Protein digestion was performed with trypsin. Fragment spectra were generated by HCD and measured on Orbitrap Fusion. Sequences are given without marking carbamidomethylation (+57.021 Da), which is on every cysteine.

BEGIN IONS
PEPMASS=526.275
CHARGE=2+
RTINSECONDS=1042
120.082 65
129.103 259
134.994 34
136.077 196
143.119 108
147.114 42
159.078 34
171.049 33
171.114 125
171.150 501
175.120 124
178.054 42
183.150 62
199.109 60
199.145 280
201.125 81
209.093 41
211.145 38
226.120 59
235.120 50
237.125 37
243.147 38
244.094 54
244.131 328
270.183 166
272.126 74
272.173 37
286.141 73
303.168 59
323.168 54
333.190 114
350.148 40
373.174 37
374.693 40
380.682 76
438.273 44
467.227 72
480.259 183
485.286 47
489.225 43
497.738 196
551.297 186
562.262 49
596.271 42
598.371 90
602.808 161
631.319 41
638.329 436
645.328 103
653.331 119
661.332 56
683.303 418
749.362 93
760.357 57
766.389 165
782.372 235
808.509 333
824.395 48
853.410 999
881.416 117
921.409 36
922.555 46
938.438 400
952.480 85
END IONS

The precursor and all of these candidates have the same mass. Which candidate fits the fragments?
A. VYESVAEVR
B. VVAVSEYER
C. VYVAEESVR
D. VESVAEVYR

B. Matched fragment ions of the b and y series: 2 for A, 9 for B, 2 for C and 2 for D.

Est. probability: 99%
Annotated peaks: [(175.12, "y_1"), (467.23, "y_3"), (596.27, "y_4"), (683.30, "y_5"), (782.37, "y_6"), (853.41, "y_7"), (952.48, "y_8"), (199.15, "b_2"), (270.18, "b_3"), (438.27, "b_5-18"), (171.15, "a_2"), (136.08, "Y immonium")]